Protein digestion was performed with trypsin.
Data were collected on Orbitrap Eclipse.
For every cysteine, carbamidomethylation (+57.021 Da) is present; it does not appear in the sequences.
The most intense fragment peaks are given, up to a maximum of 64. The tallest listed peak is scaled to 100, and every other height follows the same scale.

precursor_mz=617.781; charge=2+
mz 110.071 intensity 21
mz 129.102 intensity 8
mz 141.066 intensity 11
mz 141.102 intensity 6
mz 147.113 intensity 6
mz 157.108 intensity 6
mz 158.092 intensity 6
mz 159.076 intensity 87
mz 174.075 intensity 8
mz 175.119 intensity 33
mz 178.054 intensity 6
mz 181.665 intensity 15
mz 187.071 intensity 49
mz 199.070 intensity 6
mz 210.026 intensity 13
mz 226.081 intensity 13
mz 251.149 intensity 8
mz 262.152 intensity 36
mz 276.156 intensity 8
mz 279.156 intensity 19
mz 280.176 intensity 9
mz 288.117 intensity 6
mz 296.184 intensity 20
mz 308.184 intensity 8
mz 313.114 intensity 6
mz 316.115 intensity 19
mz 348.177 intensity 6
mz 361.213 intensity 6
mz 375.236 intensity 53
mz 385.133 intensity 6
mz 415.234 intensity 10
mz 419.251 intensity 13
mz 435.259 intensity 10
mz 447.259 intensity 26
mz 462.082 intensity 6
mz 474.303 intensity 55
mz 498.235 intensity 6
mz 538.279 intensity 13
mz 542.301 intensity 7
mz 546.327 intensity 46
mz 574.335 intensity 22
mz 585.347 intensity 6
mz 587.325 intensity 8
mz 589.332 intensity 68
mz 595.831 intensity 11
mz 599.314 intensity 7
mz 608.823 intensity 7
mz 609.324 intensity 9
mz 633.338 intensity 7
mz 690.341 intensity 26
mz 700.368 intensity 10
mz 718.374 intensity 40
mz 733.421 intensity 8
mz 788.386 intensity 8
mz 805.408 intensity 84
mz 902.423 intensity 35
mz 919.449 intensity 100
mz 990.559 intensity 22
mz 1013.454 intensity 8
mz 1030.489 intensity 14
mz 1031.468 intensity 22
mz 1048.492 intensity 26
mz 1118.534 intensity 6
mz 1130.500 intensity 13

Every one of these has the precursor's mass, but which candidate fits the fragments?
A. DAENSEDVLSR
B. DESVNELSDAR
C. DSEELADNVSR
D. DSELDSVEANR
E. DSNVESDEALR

Option A. The counts of b and y ions that match are 11 for A, 2 for B, 3 for C, 1 for D and 2 for E.

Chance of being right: 0.99
Fragment matches:
m/z 175.119: y1
m/z 262.152: y2
m/z 375.236: y3
m/z 474.303: y4
m/z 589.332: y5
m/z 718.374: y6
m/z 805.408: y7
m/z 919.449: y8
m/z 1048.492: y9
m/z 187.071: b2
m/z 316.115: b3
m/z 157.108: y1-H2O
m/z 158.092: y1-NH3
m/z 700.368: y6-H2O
m/z 788.386: y7-NH3
m/z 902.423: y8-NH3
m/z 1030.489: y9-H2O
m/z 1031.468: y9-NH3
m/z 159.076: a2
m/z 288.117: a3